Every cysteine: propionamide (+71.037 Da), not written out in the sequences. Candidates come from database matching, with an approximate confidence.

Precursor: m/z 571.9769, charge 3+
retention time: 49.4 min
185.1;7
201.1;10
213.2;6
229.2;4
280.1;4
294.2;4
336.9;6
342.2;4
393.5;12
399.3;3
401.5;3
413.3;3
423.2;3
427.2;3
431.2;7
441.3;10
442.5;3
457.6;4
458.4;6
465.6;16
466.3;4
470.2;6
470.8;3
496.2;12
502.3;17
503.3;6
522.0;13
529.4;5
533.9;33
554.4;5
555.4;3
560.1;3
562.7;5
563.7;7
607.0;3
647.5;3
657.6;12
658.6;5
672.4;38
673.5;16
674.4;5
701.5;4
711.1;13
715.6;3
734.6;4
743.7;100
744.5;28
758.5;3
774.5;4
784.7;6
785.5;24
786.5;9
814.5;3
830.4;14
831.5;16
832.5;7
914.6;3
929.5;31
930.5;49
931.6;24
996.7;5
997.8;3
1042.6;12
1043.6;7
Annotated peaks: {"294.2": "y2", "431.2": "y3", "502.3": "y4", "672.4": "y6", "785.5": "y7", "393.5": "y7^2", "657.6": "y12^2", "743.7": "y14^2", "496.2": "y14^3", "533.9": "y15^3", "229.2": "b2", "830.4": "b8", "929.5": "b9", "465.6": "b9^2", "1042.6": "b10", "522.0": "b10^2", "607.0": "b12^2", "711.1": "b14^2", "201.1": "a2 or b4^2", "503.3": "y4 13C", "673.5": "y6 13C", "786.5": "y7 13C", "1043.6": "b10 13C"}
Call: DIGDSKDVVIVAAHFK (99%)
Formula: C77H124N20O24
Precursor mass error: -0.5 ppm
Bonds covered: 9 of 15
Observed mass: 1712.909 Da

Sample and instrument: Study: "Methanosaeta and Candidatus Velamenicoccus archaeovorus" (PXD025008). Experimental condition: run type: fraction series; organism: Methanosaeta and Candidatus Velamenicoccus archaeovorus (enrichment culture); material: cells; medium: methanogenic medium with limonene as carbon source; fraction: gel slice 10. Proteins were subjected to digestion with trypsin. Peptides were fragmented with CID and the spectra were recorded on LTQ Orbitrap Velos. Low-resolution MS/MS; allow 0.5 m/z on fragment masses.